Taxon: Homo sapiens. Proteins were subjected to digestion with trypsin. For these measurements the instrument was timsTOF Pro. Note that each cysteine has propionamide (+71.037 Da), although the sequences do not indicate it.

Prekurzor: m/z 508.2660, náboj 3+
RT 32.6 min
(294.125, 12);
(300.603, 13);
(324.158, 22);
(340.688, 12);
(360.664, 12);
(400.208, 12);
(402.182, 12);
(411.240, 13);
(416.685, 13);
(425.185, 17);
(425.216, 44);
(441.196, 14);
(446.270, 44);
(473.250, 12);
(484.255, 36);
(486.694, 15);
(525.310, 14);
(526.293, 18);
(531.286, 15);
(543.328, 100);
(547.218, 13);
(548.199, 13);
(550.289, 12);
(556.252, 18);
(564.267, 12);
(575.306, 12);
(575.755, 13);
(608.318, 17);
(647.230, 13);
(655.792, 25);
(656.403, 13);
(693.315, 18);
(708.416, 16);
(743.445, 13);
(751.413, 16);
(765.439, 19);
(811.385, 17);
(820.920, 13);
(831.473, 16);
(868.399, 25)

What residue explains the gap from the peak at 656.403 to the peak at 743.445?
The gap equals 87.042 and corresponds to serine (S), which has a residue mass of 87.032.

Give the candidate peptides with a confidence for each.
1. SSHLMHSSLPGLTR: 0.99

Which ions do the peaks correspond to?
294.125 b3-H2O; 425.185 b8-H2O^2; 425.216 b4; 446.270 y4; 525.310 y5-H2O; 526.293 y5-NH3; 543.328 y5; 556.252 b5; 656.403 y6; 693.315 b6; 743.445 y7

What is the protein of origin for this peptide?
DmX-like protein 2 (DMXL2, Q8TDJ6), residues 1515 to 1528.